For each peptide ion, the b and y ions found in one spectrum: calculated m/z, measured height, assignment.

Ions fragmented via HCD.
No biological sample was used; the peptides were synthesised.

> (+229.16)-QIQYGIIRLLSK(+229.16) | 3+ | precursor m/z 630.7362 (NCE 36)
358.229:46.4 b1
376.276:25.0 y1
423.292:5.4 y5++
463.308:58.9 y2
471.313:23.2 b2
479.834:5.4 y6++
536.376:3.6 y7++
564.887:8.9 y8++
576.392:46.4 y3
599.371:33.9 b3
601.366:37.5 b8++
646.419:14.3 y9++
657.908:5.4 b9++
689.476:53.6 y4
710.448:35.7 y10++
757.966:7.1 b11++
762.435:16.1 b4
766.990:100.0 y11++
819.456:57.1 b5
932.540:50.0 b6
958.661:1.8 y6
1045.624:12.5 b7
1128.767:3.6 y8
1291.830:5.4 y9
1419.889:3.6 y10

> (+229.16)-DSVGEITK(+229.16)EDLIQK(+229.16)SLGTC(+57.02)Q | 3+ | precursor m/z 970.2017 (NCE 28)
307.107:8.0 y2
345.197:13.0 b1
408.155:3.0 y3
432.229:4.0 b2
465.176:4.0 y4
531.298:6.0 b3
578.260:4.0 y5
644.879:8.0 b8++
665.292:6.0 y6
709.401:12.0 b9++
717.362:9.0 b5
766.914:100.0 b10++
823.456:25.0 b11++
830.446:6.0 b6
879.998:29.0 b12++
944.027:16.0 b13++
989.556:5.0 y13++
1022.550:9.0 y7
1040.080:7.0 y14++
1096.622:9.0 y15++
1122.656:11.0 b14++
1150.609:11.0 y8
1166.172:4.0 b15++
1189.654:7.0 y17++
1222.714:6.0 b16++
1263.693:6.0 y9
1282.704:9.0 y19++
1301.749:5.0 b18++
1376.777:58.0 y10

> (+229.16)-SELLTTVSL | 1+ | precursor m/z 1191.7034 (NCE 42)
219.134:1.0 y2
317.202:26.0 b1
318.202:7.0 y3
419.250:15.0 y4
446.245:100.0 b2
559.329:43.0 b3
672.413:14.0 b4
746.466:3.0 y7
773.461:4.0 b5
875.508:2.0 y8

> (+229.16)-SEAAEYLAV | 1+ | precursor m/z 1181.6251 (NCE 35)
317.202:13.0 b1
446.245:43.0 b2
517.282:47.0 b3
588.319:50.0 b4
717.362:100.0 b5
880.425:47.0 b6
993.509:16.0 b7
1064.546:5.0 b8

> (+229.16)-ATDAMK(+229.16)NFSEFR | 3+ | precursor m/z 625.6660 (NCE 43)
175.119:68.8 y1
301.207:27.1 b1
322.187:100.0 y2
343.169:6.2 y5++
402.255:12.5 b2
451.230:2.1 y3
517.282:75.0 b3
538.262:8.3 y4
538.812:25.0 b6++
588.319:37.5 b4
595.834:27.1 b7++
669.368:8.3 b8++
679.858:16.7 y9++
685.330:8.3 y5
712.884:6.2 b9++
719.360:16.7 b5
737.372:6.2 y10++
777.405:8.3 b10++
787.895:4.2 y11++
799.373:10.4 y6
850.940:4.2 b11++

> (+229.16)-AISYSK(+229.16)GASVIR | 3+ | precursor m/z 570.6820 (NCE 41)
175.119:100.0 y1
288.203:7.0 y2
301.207:51.0 b1
387.271:3.0 y3
414.291:22.0 b2
474.303:4.0 y4
480.314:4.0 y7++
501.323:17.0 b3
523.830:5.0 y8++
545.341:4.0 y5
554.842:10.0 b6++
583.353:17.0 b7++
602.362:13.0 y6
605.361:10.0 y9++
618.871:24.0 b8++
648.877:27.0 y10++
662.387:53.0 b9++
664.387:9.0 b4
705.419:13.0 y11++
711.922:15.0 b10++
751.419:6.0 b5
1046.652:3.0 y8
1209.715:2.0 y9
1236.735:2.0 b8
1296.747:3.0 y10

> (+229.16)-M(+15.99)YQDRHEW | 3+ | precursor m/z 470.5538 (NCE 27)
205.097:34.3 y1
314.154:11.4 y4++
334.140:5.7 y2
377.206:11.4 b1
470.231:54.3 b5++
538.761:82.9 b6++
540.269:8.6 b2
603.282:100.0 b7++
627.300:2.9 y4
742.327:17.1 y5
783.354:11.4 b4
870.385:2.9 y6
939.456:5.7 b5

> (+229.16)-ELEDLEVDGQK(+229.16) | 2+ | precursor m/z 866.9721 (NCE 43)
359.213:100.0 b1
376.276:30.0 y1
472.297:21.0 b2
504.334:4.0 y2
561.356:28.0 y3
601.339:14.0 b3
676.383:5.0 y4
716.366:57.0 b4
775.451:3.0 y5
829.450:8.0 b5
904.494:2.0 y6
958.493:9.0 b6
1017.578:1.0 y7
1172.588:2.0 b8

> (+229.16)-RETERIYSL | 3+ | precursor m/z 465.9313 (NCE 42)
132.102:100.0 y1
193.639:50.0 b1++
219.134:62.5 y2
258.161:16.7 b2++
308.684:12.5 b3++
373.206:50.0 b4++
386.271:8.3 b1
451.256:41.7 b5++
507.798:4.2 b6++
589.330:8.3 b7++
651.382:8.3 y5
745.404:12.5 b4
780.425:4.2 y6
881.473:8.3 y7
1010.515:8.3 y8

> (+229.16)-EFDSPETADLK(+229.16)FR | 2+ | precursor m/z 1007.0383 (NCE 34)
175.119:11.0 y1
322.187:3.0 y2
359.213:33.0 b1
506.281:12.0 b2
540.324:2.0 y7++
621.308:100.0 b3
653.372:5.0 y9++
679.445:4.0 y3
696.888:29.0 y10++
708.340:21.0 b4
792.529:56.0 y4
805.393:1.0 b5
827.936:5.0 y12++
846.448:5.0 b11++
907.556:4.0 y5
919.982:6.0 b12++
934.436:6.0 b6
978.593:4.0 y6
1035.483:2.0 b7
1079.641:7.0 y7
1106.520:2.0 b8
1208.684:2.0 y8
1221.547:16.0 b9
1305.736:12.0 y9
1392.768:27.0 y10
1507.795:4.0 y11
1654.864:3.0 y12

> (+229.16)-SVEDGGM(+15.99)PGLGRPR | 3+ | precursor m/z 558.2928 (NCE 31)
175.119:9.0 y1
214.640:2.0 y3++
243.151:3.0 y4++
272.172:19.0 y2
299.693:3.0 y5++
317.202:6.0 b1
376.730:81.0 y7++
416.271:10.0 b2
450.248:4.0 y8++
478.758:2.0 y9++
485.294:12.0 y4
507.269:100.0 y10++
545.313:17.0 b3
564.783:10.0 y11++
598.378:6.0 y5
629.304:3.0 y12++
655.400:8.0 y6
660.340:100.0 b4
678.838:4.0 y13++
701.353:11.0 b12++
717.362:8.0 b5
749.880:7.0 b13++
752.453:42.0 y7
774.383:78.0 b6
921.419:27.0 b7
1075.493:2.0 b9

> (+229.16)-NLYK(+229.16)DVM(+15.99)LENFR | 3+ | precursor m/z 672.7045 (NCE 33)
175.119:47.6 y1
322.187:4.8 y2
344.213:19.0 b1
436.230:19.0 y3
457.297:14.3 b2
489.313:14.3 b4++
546.826:100.0 b5++
596.361:33.3 b6++
620.361:4.8 b3
669.878:14.3 b7++
678.357:4.8 y5
726.420:9.5 b8++
780.408:4.8 y10++
790.942:9.5 b9++
847.963:4.8 b10++
921.497:9.5 b11++
924.461:9.5 y7

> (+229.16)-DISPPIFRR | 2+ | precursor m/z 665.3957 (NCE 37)
175.119:100.0 y1
345.197:43.0 b1
393.243:8.0 y6++
458.281:17.0 b2
493.301:18.0 y8++
545.313:36.0 b3
578.340:11.0 b8++
785.478:13.0 y6
852.503:18.0 b6
872.510:9.0 y7
985.594:18.0 y8
999.571:10.0 b7
1155.672:36.0 b8